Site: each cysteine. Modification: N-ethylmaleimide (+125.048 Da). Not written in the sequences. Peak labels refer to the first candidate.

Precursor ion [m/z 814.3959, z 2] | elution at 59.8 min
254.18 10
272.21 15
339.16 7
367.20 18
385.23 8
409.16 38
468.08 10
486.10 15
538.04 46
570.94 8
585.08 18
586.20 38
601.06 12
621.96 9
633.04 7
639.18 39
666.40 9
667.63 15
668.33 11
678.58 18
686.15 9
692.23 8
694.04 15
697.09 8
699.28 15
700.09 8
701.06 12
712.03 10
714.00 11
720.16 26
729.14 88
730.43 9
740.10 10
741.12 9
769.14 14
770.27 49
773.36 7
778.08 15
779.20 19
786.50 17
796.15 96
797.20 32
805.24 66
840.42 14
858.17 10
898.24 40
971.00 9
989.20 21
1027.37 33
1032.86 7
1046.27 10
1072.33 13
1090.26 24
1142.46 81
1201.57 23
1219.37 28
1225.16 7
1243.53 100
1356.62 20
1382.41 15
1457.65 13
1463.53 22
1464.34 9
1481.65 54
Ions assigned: 1243.53 y10; 729.14 y12(2+); 1142.46 y9; 805.24 prec-18(2+); 1481.65 b13; 770.27 y6; 538.04 y4; 898.24 y7; 639.18 y5; 409.16 y3; 1027.37 y8; 1219.37 b11; 1090.26 b10; 1201.57 b11-18; 1463.53 b13-18; 989.20 b9; 1356.62 y11; 367.20 b4-18; 1382.41 b12; 486.10 b5; 272.21 b3; 840.42 b8-18; 1457.65 y12; 1072.33 b10-18; 601.06 b6; 468.08 b5-18; 254.18 b3-18; 858.17 b8; 1464.34 b13-18 13C; 730.43 b7; 385.23 b4
Leading candidate: AVTLTDEQMTEYVK
Estimated probability: 99%
Molecular formula: C70H114N16O26S
Precursor mass error: -2.4 ppm
Bond coverage: 12 of 13
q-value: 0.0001
Order not shown by the fragments: A1-V2

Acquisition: Proteins were cut into peptides with trypsin. Spectra were acquired by CID fragmentation; the instrument was Orbitrap Fusion Lumos. Expect fragment mass errors of up to 0.5 m/z.